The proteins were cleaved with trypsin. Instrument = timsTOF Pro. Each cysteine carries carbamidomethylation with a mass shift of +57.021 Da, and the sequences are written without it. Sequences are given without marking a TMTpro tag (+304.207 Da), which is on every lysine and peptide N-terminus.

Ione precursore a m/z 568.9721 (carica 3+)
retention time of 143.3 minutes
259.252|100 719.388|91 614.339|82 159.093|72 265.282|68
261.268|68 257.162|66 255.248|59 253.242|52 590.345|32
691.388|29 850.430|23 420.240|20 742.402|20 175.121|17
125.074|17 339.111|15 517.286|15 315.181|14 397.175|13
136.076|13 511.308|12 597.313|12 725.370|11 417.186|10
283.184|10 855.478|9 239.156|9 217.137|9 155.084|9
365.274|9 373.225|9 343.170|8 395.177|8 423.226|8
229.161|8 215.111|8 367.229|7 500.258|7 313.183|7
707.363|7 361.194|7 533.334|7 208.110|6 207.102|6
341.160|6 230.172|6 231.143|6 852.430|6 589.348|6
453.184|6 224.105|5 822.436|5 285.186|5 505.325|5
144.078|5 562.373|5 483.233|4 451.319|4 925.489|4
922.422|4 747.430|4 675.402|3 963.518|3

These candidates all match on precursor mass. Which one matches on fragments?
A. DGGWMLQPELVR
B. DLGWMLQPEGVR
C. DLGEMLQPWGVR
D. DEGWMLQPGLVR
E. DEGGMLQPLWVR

(C)
b and y ions matched to peaks: 2 for A, 4 for B, 10 for C, 2 for D and 2 for E.

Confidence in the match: 99%
Peak annotations: 159.09 imm(W), 175.12 y1, 257.16 y2-NH3, 341.16 int(PWG), 420.24 b1, 500.26 y4-NH3, 505.33 a2, 517.29 y4, 590.35 b3, 597.31 y5-NH3, 614.34 y5, 691.39 a4, 719.39 b4, 725.37 y6-NH3, 742.40 y6, 822.44 a5, 850.43 b5, 855.48 y7, 963.52 b6